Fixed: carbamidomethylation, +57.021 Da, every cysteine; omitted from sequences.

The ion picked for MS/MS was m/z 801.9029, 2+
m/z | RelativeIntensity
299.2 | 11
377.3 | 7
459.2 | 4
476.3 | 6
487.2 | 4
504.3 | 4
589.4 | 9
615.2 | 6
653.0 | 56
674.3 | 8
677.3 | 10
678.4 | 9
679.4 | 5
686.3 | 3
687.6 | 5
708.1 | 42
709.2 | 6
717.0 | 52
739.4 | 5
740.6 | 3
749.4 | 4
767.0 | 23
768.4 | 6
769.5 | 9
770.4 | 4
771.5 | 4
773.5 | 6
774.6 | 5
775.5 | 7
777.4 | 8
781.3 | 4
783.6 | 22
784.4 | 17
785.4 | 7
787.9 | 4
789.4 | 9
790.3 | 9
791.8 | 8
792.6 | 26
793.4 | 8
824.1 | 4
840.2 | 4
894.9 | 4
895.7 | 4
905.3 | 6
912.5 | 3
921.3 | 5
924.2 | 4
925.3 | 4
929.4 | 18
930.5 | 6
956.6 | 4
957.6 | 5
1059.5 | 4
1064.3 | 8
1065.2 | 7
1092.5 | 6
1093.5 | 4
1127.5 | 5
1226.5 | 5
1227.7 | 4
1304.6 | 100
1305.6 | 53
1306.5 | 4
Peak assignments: 377.3 -> y3; 476.3 -> y4; 589.4 -> y5; 929.4 -> y8; 1092.5 -> y9; 1304.6 -> y11; 653.0 -> y11^2+; 717.0 -> y12^2+; 299.2 -> b3; 674.3 -> b6; 1127.5 -> b10; 1226.5 -> b11; 459.2 -> y4-17; 912.5 -> y8-17; 708.1 -> y12-18^2+; 930.5 -> y8 M+1; 1093.5 -> y9 M+1; 1227.7 -> b11 M+1; 1305.6 -> y11 M+1
ID: AVQPDYQPDIVTEK (99%)
Modifications: none | Chemical formula: C71H111N17O25 | Error: -1.5 ppm | Intensity explained: 56% | Backbone bonds with an ion: 7 of 13 | Species: Magallana gigas | Neutral mass: 1601.791 Da | Order taken from the database: A1-V2, P4-D5, Q7-D9, T12-K14

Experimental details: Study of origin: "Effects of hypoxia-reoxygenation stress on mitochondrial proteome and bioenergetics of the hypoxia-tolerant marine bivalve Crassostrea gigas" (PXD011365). Organism of origin: Magallana gigas. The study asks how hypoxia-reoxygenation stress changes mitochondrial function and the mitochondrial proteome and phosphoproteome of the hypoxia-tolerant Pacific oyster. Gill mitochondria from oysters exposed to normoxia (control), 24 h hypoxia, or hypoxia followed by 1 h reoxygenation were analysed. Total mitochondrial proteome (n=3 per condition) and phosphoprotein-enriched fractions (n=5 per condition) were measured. Sample conditions: material: gill mitochondria; extract: phosphoprotein-enriched mitochondrial proteins. The protease used was trypsin. Fragment m/z values are accurate only to about 0.5.